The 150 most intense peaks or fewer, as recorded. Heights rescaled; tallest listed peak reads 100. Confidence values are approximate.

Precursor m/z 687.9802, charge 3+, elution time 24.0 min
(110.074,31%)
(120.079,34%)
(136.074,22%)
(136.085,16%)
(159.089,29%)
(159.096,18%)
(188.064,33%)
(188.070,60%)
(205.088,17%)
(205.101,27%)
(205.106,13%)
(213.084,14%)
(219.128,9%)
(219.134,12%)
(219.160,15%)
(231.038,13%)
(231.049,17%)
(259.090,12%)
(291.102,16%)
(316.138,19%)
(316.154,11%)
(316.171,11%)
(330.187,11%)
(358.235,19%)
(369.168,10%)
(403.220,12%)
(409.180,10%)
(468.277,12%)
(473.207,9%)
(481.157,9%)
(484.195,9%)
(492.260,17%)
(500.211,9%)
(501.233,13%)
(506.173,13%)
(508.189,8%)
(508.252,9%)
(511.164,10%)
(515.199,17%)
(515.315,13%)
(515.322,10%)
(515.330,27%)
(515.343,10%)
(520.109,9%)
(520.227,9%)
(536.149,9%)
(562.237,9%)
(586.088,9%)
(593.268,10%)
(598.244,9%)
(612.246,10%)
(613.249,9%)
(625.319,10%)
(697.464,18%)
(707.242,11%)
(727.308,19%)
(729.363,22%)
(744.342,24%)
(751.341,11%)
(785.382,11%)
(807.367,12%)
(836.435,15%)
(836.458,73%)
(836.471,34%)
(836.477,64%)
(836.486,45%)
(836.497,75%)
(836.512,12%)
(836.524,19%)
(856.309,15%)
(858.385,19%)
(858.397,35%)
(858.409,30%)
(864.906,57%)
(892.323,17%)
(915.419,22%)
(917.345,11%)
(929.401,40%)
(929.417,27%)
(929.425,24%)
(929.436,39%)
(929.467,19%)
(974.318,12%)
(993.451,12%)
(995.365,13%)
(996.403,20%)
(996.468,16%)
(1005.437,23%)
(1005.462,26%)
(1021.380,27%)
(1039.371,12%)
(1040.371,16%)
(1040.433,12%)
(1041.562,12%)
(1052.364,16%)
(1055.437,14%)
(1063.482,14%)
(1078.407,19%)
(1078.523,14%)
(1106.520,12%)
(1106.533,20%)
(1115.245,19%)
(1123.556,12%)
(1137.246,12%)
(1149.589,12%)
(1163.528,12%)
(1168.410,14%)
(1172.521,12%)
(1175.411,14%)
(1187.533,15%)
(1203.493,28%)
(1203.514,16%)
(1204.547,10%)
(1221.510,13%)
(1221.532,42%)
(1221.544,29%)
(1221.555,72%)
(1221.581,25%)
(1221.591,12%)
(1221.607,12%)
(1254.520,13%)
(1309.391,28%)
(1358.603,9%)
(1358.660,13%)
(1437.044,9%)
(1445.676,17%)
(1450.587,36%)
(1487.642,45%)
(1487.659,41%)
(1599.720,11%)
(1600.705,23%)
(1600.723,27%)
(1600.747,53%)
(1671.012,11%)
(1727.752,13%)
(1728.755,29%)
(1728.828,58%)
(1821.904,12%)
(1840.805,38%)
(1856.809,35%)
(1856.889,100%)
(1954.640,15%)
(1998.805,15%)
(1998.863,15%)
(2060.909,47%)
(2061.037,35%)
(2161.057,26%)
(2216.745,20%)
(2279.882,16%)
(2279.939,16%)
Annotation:
205.101	y1 +W
1204.547	y9
729.363	b6
858.397	b7 +E
1005.462	b8 +F
1106.533	b9 +T
1221.544	b10 +D
1358.603	b11 +H
1487.642	b12 +E
1600.723	b13 +L
1728.755	b14 +Q
864.906	b14++
929.417	b15++ +E
1040.433	y8-NH3
520.227	y8-H2O++
1203.514	b10-H2O
1840.805	b15-NH3
1078.523	a9
110.074	imm. H
120.079	imm. F
159.089	imm. W
Top hit: DLRENTEFTDHELQEW
Assignment confidence: confident
Runners-up: none close
Monoisotopic mass: 2060.9076 Da | Precursor error: +5.4 ppm | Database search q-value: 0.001 | Organism: Homo sapiens

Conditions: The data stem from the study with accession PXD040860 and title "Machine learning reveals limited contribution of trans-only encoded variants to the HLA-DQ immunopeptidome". The sample analysed here came from Homo sapiens. The sample: run type: fraction series; strain: IHW09004; material: HLA-homozygous B lymphoblastoid cells; medium: RPMI with 15% fetal bovine serum and sodium pyruvate; extract: HLA-DQ-bound peptides (SPVL3 antibody affinity eluate); fraction: RP-HPLC fraction 22. Keep in mind that nobody digested this sample with a protease before measuring it. Instrument: TripleTOF 5600.